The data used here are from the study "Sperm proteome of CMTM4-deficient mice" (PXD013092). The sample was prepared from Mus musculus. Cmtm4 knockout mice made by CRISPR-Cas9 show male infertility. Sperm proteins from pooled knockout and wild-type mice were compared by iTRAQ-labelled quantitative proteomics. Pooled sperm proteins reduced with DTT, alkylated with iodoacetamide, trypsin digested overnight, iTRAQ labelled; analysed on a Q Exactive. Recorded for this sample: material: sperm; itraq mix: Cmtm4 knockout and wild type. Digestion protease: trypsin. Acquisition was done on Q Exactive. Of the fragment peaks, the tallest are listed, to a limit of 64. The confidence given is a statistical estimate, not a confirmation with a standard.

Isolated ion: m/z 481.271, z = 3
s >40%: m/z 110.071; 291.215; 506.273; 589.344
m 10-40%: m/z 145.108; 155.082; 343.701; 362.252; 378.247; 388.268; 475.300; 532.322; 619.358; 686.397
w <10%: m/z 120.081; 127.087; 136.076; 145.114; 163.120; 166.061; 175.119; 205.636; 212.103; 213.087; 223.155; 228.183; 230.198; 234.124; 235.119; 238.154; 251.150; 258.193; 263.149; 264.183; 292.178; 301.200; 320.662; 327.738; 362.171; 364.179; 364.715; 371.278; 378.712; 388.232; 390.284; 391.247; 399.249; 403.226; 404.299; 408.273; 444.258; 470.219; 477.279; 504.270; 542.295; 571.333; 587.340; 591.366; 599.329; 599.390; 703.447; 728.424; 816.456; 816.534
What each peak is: 291.215 -> y1, 378.247 -> y2, 475.300 -> y3, 238.154 -> y3^2, 532.322 -> y4, 589.344 -> y5, 686.397 -> y6, 343.701 -> y6^2, 292.178 -> b1, 391.247 -> b2, 506.273 -> b3, 619.358 -> b4, 378.712 -> b5^2, 571.333 -> y5-H2O, 403.226 -> y7-H2O^2, 264.183 -> a1, 591.366 -> a4, 127.087 -> int. PG-CO, 155.082 -> int. PG, 212.103 -> int. PGG, 223.155 -> int. LH-CO, 235.119 -> int. HP, 251.150 -> int. LH, 110.071 -> Imm-H, 120.081 -> Imm-F, 145.108 -> whole tag
What it could be:
1) [+144.1021]-FVDLHPGGPSK[+144.1021] (prob. 0.99)
Modified residues: an iTRAQ 4-plex tag on the N-terminus and an iTRAQ 4-plex tag on K11
Theoretical neutral mass: 1440.7969 Da
Backbone bonds with an ion: 10 of 10
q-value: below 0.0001
Neutral mass: 1440.791 Da
Residues the ladder does not order: none